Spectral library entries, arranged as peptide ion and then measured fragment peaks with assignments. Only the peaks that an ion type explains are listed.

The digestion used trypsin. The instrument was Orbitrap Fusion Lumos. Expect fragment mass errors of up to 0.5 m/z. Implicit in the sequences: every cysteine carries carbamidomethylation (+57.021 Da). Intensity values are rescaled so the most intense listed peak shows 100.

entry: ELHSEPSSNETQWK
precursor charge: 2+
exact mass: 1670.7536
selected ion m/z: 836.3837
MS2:
110.09 : 100% [imm(H)]
129.05 : 10% [y1-H2O]
130.04 : 21% [y1-NH3]
147.06 : 9% [y1]
159.11 : 53% [imm(W)]
215.14 : 22% [a2]
225.13 : 34% [b2-H2O]
315.14 : 11% [y2-H2O]
333.22 : 45% [y2]
362.19 : 58% [b3-H2O]
380.24 : 86% [b3]
443.20 : 22% [y3-H2O]
444.22 : 23% [y3-NH3]
449.22 : 31% [b4-H2O]
461.39 : 12% [y3]
467.24 : 29% [b4]
562.35 : 29% [y4]
578.19 : 37% [b5-H2O]
596.23 : 40% [b5]
706.47 : 20% [y12-H2O 2+]
715.29 : 18% [y12 2+]
762.25 : 5% [b7-H2O]
805.31 : 5% [y6]
827.32 : 10% [precursor-H2O 2+]
892.34 : 6% [y7]
Confidence in the match: 99%

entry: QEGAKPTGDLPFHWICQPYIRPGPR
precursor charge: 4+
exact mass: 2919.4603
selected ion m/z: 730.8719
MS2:
110.10 : 57% [imm(H)]
120.09 : 8% [imm(F)]
159.08 : 13% [imm(W)]
175.13 : 8% [y1]
230.09 : 8% [a2]
240.12 : 9% [b2-H2O]
241.00 : 10% [b2-NH3]
272.25 : 13% [y2]
297.23 : 13% [b3-H2O or b6-H2O 2+]
368.22 : 11% [b4-H2O]
409.21 : 8% [y4-NH3]
426.24 : 22% [y4]
478.31 : 7% [y8 2+]
542.35 : 7% [y9 2+]
622.46 : 27% [y10 2+]
642.14 : 14% [y15 3+]
678.83 : 54% [y11 2+]
726.61 : 9% [precursor-H2O 4+]
772.07 : 100% [y12 2+]
803.24 : 10% [y20 3+]
840.54 : 39% [y13 2+]
866.42 : 6% [b9-H2O]
867.37 : 10% [b9-NH3]
884.41 : 9% [b9]
914.11 : 15% [y14 2+]
938.52 : 18% [y8-NH3]
962.70 : 16% [y15 2+]
Confidence in the match: 99%

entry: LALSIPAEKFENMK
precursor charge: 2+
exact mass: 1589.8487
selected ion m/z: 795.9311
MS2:
120.06 : 11% [imm(F)]
129.10 : 22% [y1-H2O]
147.14 : 8% [y1]
157.14 : 28% [a2]
185.18 : 77% [b2]
298.16 : 43% [b3]
357.26 : 10% [a4]
367.18 : 100% [b4-H2O]
385.24 : 37% [b4]
392.26 : 13% [y3]
470.33 : 8% [a5]
480.28 : 11% [b5-H2O]
521.16 : 16% [y4]
547.22 : 48% [y9 2+]
668.31 : 35% [y5]
730.33 : 8% [y13-H2O 2+]
1093.46 : 9% [y9]
Confidence in the match: 99%